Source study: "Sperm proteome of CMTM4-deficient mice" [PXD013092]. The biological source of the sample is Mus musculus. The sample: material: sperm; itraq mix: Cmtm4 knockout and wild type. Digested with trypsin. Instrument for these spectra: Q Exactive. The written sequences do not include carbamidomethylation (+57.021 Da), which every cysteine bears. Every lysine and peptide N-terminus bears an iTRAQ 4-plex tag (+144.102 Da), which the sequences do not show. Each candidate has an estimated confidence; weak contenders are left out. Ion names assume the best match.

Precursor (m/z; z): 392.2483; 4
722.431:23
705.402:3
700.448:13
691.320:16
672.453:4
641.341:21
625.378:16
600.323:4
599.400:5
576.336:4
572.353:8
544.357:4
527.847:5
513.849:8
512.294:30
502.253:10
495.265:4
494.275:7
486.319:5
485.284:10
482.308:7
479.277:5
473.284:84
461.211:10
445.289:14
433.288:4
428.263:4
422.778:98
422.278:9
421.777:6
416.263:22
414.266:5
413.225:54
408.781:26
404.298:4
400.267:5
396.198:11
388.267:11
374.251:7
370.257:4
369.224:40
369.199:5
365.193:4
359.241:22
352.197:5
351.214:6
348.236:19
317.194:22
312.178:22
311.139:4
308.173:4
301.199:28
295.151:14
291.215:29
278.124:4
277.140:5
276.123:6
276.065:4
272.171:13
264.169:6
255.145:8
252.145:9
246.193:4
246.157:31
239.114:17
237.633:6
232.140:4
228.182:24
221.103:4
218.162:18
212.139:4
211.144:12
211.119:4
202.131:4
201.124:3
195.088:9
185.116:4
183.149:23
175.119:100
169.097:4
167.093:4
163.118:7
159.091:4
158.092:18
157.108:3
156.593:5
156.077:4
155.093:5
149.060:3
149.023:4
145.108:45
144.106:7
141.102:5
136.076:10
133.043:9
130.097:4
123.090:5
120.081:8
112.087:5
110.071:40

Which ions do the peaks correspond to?
175.119	y1
312.178	y2
156.593	y2^2
413.225	y3
512.294	y4
625.378	y5
722.431	y6
246.157	b1
359.241	b2
473.284	b3
572.353	b4
422.778	b5^2
527.847	b7^2
157.108	y1-18
158.092	y1-17
295.151	y2-17
396.198	y3-17
495.265	y4-17
705.402	y6-17
414.266	b5-17^2
218.162	a1
445.289	a3
544.357	a4
183.149	int PL-28
201.124	int VT
211.119	int TH-28
211.144	int PL
221.103	int TH-18
239.114	int TH
370.257	int KP
486.319	int NVK
599.400	int LNVK
110.071	imm. H
112.087	imm. R-17
145.108	intact tag

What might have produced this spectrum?
TLNVKPLVTHR
ID confidence: 99%

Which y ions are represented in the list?
y1, y2, y3, y4, y5 and y6.

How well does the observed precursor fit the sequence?
The calculated m/z comes out at 392.2487, for an error of -1.0 ppm.

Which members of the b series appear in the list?
b1, b2, b3, b4, b5 and b7.

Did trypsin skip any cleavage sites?
Missed sites: 0.